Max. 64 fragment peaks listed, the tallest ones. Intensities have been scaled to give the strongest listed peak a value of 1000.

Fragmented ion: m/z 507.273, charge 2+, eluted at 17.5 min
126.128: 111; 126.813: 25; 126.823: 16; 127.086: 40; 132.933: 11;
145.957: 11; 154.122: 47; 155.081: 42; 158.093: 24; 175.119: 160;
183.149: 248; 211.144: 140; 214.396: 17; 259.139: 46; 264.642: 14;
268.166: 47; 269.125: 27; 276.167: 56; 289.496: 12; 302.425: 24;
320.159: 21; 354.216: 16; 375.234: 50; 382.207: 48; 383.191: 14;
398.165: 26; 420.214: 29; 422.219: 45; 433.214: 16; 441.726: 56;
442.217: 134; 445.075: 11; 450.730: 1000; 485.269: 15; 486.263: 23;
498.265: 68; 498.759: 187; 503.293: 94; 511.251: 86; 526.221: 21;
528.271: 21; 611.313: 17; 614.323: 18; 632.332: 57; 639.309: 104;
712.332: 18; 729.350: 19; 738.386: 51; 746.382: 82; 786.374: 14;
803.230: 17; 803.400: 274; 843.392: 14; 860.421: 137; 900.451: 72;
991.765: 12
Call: unassigned
Precursor neutral mass: 1012.531 Da

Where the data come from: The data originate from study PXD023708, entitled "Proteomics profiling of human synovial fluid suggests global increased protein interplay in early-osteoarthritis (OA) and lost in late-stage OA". The sample was prepared from Homo sapiens. The sample: material: synovial fluid. Proteins were subjected to digestion with trypsin. Fragmentation was carried out by HCD, with Q Exactive HF-X as the instrument.